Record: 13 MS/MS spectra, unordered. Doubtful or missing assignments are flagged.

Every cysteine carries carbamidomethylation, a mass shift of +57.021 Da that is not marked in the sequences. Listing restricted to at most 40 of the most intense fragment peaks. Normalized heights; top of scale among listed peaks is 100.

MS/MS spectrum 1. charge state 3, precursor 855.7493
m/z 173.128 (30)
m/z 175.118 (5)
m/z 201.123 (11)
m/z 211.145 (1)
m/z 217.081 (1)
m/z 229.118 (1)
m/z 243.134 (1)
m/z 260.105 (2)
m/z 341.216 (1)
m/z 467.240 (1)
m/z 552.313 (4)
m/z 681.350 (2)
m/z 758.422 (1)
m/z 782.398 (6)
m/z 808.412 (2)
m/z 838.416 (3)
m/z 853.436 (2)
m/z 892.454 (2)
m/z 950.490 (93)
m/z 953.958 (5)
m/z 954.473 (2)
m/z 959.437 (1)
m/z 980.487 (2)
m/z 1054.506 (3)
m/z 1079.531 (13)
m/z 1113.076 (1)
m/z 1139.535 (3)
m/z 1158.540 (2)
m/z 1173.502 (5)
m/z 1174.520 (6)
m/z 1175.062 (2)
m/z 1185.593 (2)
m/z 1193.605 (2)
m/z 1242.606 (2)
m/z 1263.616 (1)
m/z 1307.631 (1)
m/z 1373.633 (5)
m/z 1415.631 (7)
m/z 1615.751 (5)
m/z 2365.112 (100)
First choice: TVSGNTVEYALTDLEPATEYTLR + a sodium ion in place of a proton (+21.982 Da) (site open)
Estimated confidence: highly likely
Runners-up: none
Matched peaks:
  173.128 a2
  175.118 y1
  201.123 b2
  217.081 internal TD
  229.118 internal DL
  243.134 internal LE
  467.240 y8-NH3++
  552.313 y4
  681.350 y5
  782.398 y6
  853.436 y7
  950.490 y8
  953.958 y16++
  1079.531 y9
  1139.535 y20++
  1307.631 y11
  1373.633 b13
  1615.751 b15
  2365.112 y21

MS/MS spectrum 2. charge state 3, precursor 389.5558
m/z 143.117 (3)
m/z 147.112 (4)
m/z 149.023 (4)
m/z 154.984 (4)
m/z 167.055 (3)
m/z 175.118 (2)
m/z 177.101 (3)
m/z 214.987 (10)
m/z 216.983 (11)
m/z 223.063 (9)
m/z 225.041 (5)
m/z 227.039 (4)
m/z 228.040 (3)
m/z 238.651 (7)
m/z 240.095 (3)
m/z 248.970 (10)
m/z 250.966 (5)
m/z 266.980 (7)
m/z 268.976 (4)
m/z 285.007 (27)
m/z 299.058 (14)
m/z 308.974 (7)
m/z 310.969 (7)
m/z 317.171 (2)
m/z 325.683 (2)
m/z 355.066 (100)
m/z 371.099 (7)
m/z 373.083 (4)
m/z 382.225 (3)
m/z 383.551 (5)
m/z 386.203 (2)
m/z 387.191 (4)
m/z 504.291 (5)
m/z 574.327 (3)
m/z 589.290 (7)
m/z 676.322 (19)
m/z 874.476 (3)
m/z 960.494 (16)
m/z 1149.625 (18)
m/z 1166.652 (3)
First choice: QK[+14.0157]LHELQEK
Estimated confidence: less likely
Runners-up: none
Matched peaks:
  147.112 y1
  317.171 b5-NH3++
  325.683 b5++
  382.225 b6++
  383.551 parent-H2O+++
  386.203 y3-H2O
  387.191 y3-NH3
  504.291 b4-NH3
  874.476 b7-NH3
  1166.652 parent

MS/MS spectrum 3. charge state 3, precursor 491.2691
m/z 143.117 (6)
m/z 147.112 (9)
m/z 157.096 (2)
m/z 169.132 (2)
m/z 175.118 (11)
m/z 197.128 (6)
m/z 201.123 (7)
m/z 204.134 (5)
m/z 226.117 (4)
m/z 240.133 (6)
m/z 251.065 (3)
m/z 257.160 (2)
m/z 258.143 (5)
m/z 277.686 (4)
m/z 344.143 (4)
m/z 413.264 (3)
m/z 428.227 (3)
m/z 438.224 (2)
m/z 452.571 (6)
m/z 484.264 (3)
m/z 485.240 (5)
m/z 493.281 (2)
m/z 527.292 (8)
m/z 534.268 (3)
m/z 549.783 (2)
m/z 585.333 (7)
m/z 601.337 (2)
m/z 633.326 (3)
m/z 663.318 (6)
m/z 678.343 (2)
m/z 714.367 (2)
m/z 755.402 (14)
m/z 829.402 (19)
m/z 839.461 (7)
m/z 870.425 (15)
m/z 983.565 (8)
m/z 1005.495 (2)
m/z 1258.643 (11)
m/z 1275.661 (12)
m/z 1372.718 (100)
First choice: VPQK[+14.0157]TIQEMQQK
Estimated confidence: highly likely
Runners-up: none
Monoisotopic mass: 1470.7864 Da
Matched peaks:
  147.112 y1
  169.132 a2
  197.128 b2
  226.117 internal PQ
  257.160 y2-H2O
  258.143 y2-NH3
  534.268 y4
  678.343 y11-NH3++
  1005.495 y8
  1258.643 y10-NH3
  1275.661 y10
  1372.718 y11

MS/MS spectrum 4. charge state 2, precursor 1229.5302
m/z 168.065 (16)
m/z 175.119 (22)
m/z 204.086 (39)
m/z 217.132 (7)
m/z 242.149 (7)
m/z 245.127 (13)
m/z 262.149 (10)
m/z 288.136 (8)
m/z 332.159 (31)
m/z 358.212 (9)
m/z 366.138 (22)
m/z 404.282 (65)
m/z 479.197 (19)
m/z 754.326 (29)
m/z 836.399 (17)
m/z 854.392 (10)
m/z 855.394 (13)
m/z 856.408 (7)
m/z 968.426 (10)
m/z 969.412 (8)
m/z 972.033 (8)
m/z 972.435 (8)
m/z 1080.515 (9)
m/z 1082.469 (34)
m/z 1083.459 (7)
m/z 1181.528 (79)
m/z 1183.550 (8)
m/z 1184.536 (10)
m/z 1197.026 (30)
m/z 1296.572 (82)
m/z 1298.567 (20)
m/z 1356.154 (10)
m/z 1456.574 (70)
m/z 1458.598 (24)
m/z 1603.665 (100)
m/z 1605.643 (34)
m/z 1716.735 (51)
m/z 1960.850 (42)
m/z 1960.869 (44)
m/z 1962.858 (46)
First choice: FSTMPFMFCNINN[+0.9840]VCNFASR
Estimated confidence: about even
Runners-up: none
Matched peaks:
  175.119 y1
  245.127 y2-NH3
  262.149 y2
  754.326 y6
  968.426 y8
  1082.469 y9
  1605.643 b13

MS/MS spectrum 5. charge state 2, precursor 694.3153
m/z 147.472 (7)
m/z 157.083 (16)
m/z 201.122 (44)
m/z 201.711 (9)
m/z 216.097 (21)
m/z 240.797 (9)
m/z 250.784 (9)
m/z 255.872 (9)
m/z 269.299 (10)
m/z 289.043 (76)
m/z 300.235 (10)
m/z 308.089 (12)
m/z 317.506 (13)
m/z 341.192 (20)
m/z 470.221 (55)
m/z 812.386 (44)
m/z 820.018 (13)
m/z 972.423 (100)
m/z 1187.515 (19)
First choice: VTSQCLDQN[+0.9840]GHK
Estimated confidence: more likely than not
Runners-up: none
Matched peaks:
  201.122 b2
  216.097 internal SQ
  341.192 y3
  812.386 y7
  972.423 y8
  1187.515 y10

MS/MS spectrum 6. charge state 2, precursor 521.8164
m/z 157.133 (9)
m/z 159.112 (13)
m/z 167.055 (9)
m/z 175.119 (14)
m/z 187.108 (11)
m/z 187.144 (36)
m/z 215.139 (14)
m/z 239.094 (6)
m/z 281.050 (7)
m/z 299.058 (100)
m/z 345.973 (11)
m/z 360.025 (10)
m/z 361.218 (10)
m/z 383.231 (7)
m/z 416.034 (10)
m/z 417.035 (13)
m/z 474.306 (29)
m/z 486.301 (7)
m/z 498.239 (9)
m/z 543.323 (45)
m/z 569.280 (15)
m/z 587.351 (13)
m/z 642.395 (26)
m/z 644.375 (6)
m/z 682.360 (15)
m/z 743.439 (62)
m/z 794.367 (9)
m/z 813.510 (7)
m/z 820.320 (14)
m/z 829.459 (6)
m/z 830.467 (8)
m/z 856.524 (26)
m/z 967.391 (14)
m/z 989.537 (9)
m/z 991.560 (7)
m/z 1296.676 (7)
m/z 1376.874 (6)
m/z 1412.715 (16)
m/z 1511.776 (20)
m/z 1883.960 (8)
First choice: unidentified

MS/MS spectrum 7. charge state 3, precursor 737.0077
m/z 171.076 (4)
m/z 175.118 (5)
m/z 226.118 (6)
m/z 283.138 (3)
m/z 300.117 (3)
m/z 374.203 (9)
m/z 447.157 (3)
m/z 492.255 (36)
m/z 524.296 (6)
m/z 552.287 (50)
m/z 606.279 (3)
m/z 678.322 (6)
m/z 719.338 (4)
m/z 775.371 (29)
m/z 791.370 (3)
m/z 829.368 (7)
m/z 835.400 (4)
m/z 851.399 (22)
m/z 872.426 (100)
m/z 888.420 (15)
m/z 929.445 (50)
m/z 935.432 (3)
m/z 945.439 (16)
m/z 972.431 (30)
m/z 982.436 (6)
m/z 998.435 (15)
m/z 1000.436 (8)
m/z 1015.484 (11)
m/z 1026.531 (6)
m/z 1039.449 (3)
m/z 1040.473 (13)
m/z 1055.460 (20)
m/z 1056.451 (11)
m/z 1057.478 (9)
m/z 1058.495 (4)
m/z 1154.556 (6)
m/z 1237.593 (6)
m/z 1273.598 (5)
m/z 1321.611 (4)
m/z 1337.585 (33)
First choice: RGPP[+15.9949]GAP[+15.9949]GEM[+15.9949]GPQGPPGEP[+15.9949]GFR
Estimated confidence: more likely than not
Runners-up: none
Matched peaks:
  171.076 internal P[+15.9949]G
  175.118 y1
  226.118 internal PQ
  283.138 internal GPQ
  300.117 internal P[+15.9949]GE
  447.157 internal P[+15.9949]GEM[+15.9949]
  492.255 y4
  524.296 a6
  552.287 b6
  678.322 y6
  775.371 y7
  829.368 y16++
  851.399 b9
  872.426 y8
  929.445 y9
  998.435 b10
  1040.473 y10-NH3
  1055.460 b11
  1154.556 y11
  1337.585 b14

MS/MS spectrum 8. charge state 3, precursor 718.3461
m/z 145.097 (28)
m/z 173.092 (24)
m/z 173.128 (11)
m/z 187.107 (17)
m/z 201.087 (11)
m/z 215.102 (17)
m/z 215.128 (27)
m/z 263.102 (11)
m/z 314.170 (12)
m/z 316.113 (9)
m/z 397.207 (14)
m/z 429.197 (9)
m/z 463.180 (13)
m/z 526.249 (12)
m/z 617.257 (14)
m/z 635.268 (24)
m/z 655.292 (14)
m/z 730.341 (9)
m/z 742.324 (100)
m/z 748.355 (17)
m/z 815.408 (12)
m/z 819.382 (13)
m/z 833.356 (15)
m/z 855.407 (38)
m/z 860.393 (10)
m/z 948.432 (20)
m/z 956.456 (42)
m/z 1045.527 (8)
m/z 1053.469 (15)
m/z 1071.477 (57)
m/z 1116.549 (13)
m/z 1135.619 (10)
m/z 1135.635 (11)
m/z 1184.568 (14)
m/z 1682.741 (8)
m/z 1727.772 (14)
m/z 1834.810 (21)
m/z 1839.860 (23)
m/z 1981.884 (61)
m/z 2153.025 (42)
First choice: no peptide assigned

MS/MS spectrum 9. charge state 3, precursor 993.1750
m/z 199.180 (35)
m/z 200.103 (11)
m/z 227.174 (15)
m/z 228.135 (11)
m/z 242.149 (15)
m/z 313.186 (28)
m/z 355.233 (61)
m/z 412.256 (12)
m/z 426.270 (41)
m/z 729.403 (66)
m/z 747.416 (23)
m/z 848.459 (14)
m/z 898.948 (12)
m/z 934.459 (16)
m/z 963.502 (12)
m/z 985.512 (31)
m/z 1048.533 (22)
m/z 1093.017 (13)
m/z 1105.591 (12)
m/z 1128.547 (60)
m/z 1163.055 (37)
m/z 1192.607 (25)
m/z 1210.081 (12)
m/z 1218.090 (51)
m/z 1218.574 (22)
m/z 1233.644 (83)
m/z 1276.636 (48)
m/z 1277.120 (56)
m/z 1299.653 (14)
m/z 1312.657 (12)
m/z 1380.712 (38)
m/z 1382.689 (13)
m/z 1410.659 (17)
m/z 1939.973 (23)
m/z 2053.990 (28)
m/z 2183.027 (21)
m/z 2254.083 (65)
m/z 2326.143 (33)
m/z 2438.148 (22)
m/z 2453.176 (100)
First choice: ILQAVQAAEDAAGQALQQADHTW[+15.9949]ATVVR
Estimated confidence: more likely than not
Runners-up: none
Matched peaks:
  199.180 a2
  200.103 internal QA
  227.174 b2
  228.135 internal VQ
  242.149 internal LQ
  313.186 internal LQA
  355.233 b3
  412.256 internal LQAV
  426.270 b4
  729.403 y6-H2O
  747.416 y6
  848.459 y7
  898.948 y16++
  934.459 y17++
  985.512 y8
  1163.055 y22++
  1218.090 y23-H2O++
  1218.574 y23-NH3++
  1276.636 y24++
  1299.653 y11
  1410.659 y12-NH3
  2053.990 y19
  2183.027 y20
  2254.083 y21
  2453.176 y23

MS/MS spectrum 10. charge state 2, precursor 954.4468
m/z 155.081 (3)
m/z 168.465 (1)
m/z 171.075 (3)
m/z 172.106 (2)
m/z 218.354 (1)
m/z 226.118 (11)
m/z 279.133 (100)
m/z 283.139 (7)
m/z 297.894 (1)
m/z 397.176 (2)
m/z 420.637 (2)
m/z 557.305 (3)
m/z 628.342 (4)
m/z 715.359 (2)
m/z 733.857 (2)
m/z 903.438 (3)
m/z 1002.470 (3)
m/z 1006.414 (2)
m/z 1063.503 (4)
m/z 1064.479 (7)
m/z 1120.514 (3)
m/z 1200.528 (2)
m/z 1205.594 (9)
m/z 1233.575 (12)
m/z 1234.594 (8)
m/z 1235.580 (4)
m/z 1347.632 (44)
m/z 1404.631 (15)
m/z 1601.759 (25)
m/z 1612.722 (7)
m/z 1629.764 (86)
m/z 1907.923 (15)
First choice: ADRLTASSTCGLNGPQPY
Estimated confidence: almost certain
Runners-up: none
Monoisotopic mass: 1906.8843 Da
Matched peaks:
  155.081 internal GP
  226.118 internal PQ
  279.133 y2
  283.139 internal GPQ
  557.305 b5
  628.342 b6
  903.438 b9
  1063.503 b10
  1120.514 b11
  1205.594 a12
  1233.575 b12
  1347.632 b13
  1404.631 b14
  1601.759 a16
  1612.722 b16-NH3
  1629.764 b16

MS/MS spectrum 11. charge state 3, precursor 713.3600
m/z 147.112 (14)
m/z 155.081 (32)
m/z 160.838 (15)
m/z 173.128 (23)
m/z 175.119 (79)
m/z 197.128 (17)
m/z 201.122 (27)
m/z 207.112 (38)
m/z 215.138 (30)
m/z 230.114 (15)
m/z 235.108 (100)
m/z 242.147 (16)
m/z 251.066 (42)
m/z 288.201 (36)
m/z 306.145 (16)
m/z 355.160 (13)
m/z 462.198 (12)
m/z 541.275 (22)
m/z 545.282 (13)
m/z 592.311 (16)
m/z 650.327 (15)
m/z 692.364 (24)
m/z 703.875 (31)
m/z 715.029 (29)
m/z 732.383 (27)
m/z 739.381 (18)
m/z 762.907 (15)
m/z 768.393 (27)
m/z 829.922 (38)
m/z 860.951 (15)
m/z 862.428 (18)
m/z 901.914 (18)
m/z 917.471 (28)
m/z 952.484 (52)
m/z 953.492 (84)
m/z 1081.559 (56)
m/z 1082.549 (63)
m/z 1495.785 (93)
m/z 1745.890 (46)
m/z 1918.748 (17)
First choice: YAASSYLSLTPEQWK[+14.0157]SHR
Estimated confidence: less likely
Runners-up: YAASSYLSLTPE[+14.0157]QWKSHR (less likely)
Localization is not certain.
Matched peaks (top candidate):
  173.128 internal LS-CO
  175.119 y1
  197.128 internal LT-H2O
  201.122 internal LS
  207.112 a2
  215.138 internal LT
  230.114 internal AAS
  235.108 b2
  306.145 b3
  355.160 internal PEQ
  462.198 b5-H2O
  541.275 y8++
  829.922 y13++
  952.484 y16++
  1081.559 y8
  1495.785 y12
  1745.890 y14

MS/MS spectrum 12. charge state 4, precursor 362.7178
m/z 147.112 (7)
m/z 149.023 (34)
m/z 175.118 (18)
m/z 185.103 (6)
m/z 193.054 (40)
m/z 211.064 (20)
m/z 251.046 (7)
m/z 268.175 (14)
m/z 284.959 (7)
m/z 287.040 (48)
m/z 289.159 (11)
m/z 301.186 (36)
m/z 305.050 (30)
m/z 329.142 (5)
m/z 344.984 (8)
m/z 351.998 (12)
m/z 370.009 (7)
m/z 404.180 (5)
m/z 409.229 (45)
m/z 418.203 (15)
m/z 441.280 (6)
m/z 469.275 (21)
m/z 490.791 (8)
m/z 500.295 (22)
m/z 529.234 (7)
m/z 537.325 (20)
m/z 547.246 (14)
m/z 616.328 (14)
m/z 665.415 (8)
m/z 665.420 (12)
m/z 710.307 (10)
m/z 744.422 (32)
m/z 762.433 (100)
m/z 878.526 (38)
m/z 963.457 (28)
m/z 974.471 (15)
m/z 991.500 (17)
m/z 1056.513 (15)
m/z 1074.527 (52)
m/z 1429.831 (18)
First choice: K[+14.0157]SAPATGGVKKPHR
Estimated confidence: highly likely
Runners-up: none
Monoisotopic mass: 1446.8419 Da
Matched peaks:
  175.118 y1
  301.186 b3
  409.229 y3
  441.280 a5
  469.275 b5
  537.325 y4
  665.420 y5
  878.526 y8

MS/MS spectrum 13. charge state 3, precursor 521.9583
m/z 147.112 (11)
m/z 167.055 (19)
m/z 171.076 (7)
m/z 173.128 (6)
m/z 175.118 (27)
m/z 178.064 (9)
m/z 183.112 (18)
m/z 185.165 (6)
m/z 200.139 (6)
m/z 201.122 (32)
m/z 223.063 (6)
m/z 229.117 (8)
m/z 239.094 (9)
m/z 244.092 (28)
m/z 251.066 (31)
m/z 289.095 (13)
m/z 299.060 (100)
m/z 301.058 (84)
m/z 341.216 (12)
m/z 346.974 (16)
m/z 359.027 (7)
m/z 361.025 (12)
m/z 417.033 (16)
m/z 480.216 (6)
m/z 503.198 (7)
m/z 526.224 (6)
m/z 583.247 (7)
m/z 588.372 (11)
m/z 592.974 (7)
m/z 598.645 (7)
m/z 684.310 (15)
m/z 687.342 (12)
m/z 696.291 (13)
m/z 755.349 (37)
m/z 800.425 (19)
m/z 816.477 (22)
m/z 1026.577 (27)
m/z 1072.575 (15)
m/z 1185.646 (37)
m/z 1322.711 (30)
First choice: AAVHLEGK[+14.0157]IEQAQR
Estimated confidence: less likely
Runners-up: AAVHLE[+14.0157]GKIEQAQR (less likely); AAVHLEGKIE[+14.0157]QAQR (less likely)
Localization is not certain.
Matched peaks (top candidate):
  175.118 y1
  1072.575 y9
  1185.646 y10
  1322.711 y11

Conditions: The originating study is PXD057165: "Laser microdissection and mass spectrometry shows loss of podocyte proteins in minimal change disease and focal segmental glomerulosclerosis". Source organism: Homo sapiens. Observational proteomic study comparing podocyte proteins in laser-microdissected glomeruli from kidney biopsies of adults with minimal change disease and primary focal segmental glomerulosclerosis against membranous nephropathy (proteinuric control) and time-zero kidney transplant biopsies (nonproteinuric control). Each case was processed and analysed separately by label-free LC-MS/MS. The digesting enzyme was trypsin. Instrument: Q Exactive.